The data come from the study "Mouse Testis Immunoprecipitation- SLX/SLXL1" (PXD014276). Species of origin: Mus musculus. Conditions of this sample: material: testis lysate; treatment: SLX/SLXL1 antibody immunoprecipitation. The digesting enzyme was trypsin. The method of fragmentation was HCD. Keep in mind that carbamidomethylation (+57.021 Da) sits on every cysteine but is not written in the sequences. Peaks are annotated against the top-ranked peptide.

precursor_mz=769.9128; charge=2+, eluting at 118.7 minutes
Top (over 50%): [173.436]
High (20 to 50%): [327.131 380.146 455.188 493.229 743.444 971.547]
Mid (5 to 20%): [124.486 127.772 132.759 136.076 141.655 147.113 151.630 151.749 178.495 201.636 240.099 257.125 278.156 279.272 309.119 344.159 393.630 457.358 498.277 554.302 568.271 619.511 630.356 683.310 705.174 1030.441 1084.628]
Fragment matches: y1 +K at 147.113, y5 at 630.356, y6 +L at 743.444, y8 +DL at 971.547, y9 +L at 1084.628, b3 +[-17.0265]-QSQ at 327.131, b4 +Q at 455.188, b5 +L at 568.271, b6 +D at 683.310, b3-H2O at 309.119, internal SQQ at 344.159
Candidate: [-17.0265]-QSQQLDLLQQQVK
Chance of being right: 99%
Competing matches: n/a
Mods: cyclisation to pyroglutamate on the N-terminus
Chemical formula: C66H111N19O23
Theoretical neutral mass: 1537.8100 Da
Explained intensity: 37%
Cleavages seen: 7 of 12
From protein: Ankycorbin (Rai14, Q9EP71)
Residues: 913-925
Species: Mus musculus
Observed mass: 1537.811 Da